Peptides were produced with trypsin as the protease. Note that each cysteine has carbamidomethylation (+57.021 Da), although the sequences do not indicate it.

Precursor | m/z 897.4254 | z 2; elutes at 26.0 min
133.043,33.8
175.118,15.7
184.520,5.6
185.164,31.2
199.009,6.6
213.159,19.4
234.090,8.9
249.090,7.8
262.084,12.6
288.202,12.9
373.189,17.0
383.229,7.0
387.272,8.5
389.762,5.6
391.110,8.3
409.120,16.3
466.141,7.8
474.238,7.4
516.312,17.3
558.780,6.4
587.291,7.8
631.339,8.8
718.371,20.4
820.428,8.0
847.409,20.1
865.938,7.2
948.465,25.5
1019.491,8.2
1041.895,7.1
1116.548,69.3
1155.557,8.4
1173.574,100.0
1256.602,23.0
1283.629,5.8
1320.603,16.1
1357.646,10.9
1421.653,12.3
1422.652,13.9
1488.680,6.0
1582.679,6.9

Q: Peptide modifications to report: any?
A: Yes, the peptide carries oxidation on M5.

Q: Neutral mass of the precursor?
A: 1792.836 Da; that is (m/z − 1.00728) times 2.

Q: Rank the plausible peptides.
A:
- IVCTM(+15.99)GPATESDEVLR (0.99)

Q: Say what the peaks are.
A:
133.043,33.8 [Imm-C(cam)]
175.118,15.7 [y1]
184.520,5.6 [unknown]
185.164,31.2 [a2]
199.009,6.6 [unknown]
213.159,19.4 [b2]
234.090,8.9 [int CT-CO]
249.090,7.8 [int TM(+15.99)]
262.084,12.6 [int CT]
288.202,12.9 [y2]
373.189,17.0 [b3]
383.229,7.0 [unknown]
387.272,8.5 [y3]
389.762,5.6 [unknown]
391.110,8.3 [int CTM(+15.99)-H2O]
409.120,16.3 [int CTM(+15.99)]
466.141,7.8 [int CTM(+15.99)G]
474.238,7.4 [b4]
516.312,17.3 [y4]
558.780,6.4 [y10²⁺]
587.291,7.8 [y11²⁺]
631.339,8.8 [y5]
718.371,20.4 [y6]
820.428,8.0 [unknown]
847.409,20.1 [y7]
865.938,7.2 [unknown]
948.465,25.5 [y8]
1019.491,8.2 [y9]
1041.895,7.1 [unknown]
1116.548,69.3 [y10]
1155.557,8.4 [y11-H2O]
1173.574,100.0 [y11]
1256.602,23.0 [y12-CH4SO]
1283.629,5.8 [unknown]
1320.603,16.1 [y12]
1357.646,10.9 [unknown]
1421.653,12.3 [y13]
1422.652,13.9 [y13 13C]
1488.680,6.0 [unknown]
1582.679,6.9 [unknown]

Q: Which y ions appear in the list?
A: y1, y2, y3, y4, y5, y6, y7, y8, y9, y10, y11, y12 and y13.

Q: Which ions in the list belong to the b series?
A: b2, b3 and b4.

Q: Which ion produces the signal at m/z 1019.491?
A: That's y9 at m/z 1019.491, in other words the last 9 residues (ATESDEVLR), charge 1+.

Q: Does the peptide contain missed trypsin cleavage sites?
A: Missed sites: 0.